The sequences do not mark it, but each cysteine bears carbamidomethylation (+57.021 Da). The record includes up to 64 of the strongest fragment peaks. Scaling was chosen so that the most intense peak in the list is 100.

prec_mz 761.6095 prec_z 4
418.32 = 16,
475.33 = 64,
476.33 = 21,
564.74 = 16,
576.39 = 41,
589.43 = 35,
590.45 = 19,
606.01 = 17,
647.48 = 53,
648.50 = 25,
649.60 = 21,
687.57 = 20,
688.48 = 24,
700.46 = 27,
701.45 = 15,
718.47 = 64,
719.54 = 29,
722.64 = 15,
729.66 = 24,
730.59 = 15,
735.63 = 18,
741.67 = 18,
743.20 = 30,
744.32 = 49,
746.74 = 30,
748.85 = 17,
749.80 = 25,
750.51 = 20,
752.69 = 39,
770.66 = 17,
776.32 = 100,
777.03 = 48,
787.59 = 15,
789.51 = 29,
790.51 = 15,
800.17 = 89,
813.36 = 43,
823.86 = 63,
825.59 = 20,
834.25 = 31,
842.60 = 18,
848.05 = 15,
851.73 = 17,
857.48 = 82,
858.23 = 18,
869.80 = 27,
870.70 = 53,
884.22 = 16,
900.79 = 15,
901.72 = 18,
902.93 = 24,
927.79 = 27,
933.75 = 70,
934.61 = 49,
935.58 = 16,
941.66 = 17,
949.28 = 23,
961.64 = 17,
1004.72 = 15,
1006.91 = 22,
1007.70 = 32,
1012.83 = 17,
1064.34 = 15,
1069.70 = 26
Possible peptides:
#1 VM(ox)QTLPDVEQAVAHACVFNQAAATGGDAR - firm
Mods: oxidation on M2
Molecular formula: C127H203N39O44S2
Calculated monoisotopic mass: 3042.4288 Da
Mass error: -6.5 ppm
Matched intensity: 27%
Bond coverage: 10 of 28
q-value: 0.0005
Measured neutral mass: 3042.409 Da
Residues whose order the peaks leave open: V1-L5, P6-A13, H14-C16, F18-Q20, G26-R29
Assigned peaks:
- y4, 418.32
- y5, 475.33
- y6, 576.39
- b5, 589.43
- y7, 647.48
- y7 M+1, 648.50
- y8-H2O, 700.46
- y8, 718.47
- y9, 789.51
- y9 M+1, 790.51
- y16++, 823.86
- b16++, 884.22
- b17++, 933.75

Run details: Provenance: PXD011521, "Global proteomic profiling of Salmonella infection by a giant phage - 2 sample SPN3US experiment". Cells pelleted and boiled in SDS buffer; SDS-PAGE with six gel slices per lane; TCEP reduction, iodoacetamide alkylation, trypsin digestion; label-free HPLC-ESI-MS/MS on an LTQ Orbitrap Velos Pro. Digested with trypsin. MS used: LTQ Orbitrap Velos. Fragment masses are of low resolution, good to about 0.5 m/z.